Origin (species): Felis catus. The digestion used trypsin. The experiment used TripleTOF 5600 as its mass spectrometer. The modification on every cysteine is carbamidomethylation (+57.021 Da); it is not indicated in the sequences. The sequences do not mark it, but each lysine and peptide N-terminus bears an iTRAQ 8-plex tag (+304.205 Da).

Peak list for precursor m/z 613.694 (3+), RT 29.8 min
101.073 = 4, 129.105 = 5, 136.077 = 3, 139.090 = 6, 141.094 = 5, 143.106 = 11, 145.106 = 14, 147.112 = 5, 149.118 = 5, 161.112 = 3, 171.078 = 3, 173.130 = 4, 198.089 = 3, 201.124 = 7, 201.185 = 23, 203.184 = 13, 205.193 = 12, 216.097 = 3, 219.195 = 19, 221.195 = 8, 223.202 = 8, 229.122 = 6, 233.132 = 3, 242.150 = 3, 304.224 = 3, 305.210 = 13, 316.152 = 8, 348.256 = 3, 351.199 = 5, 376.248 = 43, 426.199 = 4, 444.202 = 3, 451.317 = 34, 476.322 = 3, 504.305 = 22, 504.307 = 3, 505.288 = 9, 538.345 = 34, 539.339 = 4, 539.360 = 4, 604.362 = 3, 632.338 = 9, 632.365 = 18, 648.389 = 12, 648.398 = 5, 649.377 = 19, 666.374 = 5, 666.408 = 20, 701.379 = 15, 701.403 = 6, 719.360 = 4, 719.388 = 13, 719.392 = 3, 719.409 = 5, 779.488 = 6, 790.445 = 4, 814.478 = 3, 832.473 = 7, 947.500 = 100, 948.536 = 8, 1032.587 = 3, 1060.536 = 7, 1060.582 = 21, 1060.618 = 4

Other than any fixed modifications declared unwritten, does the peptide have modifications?
No, there is none to report.

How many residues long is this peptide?
The peptide has 11 residues.

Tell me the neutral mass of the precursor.
A neutral mass of 1838.060 Da follows from (m/z − 1.00728) × 3.

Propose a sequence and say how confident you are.
AQQSLDLIQSK
Assignment confidence: 0.99

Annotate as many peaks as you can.
y(1) 451.317, y(2) 538.345, y(3) 666.408, y(4) 779.488, y(6)^2+ 504.305, y(8)^2+ 604.362, b(1) 376.248, b(2) 504.307, b(3) 632.365, b(4) 719.392, b(5) 832.473, b(6) 947.500, b(7) 1060.582, y(3)-18 648.398, y(3)-17 649.377, b(4)-18 701.379, b(5)-18 814.478, a(1) 348.256, a(2) 476.322, a(7) 1032.587, SL internal 201.124, QS internal 216.097, IQ internal 242.150, whole tag 305.210

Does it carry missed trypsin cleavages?
None.

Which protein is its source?
Ribosome receptor lysine/proline rich domain-containing protein (KTN1, A0ABI7YP03), residues 1263 to 1273.

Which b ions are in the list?
b1, b2, b3, b4, b5, b6 and b7.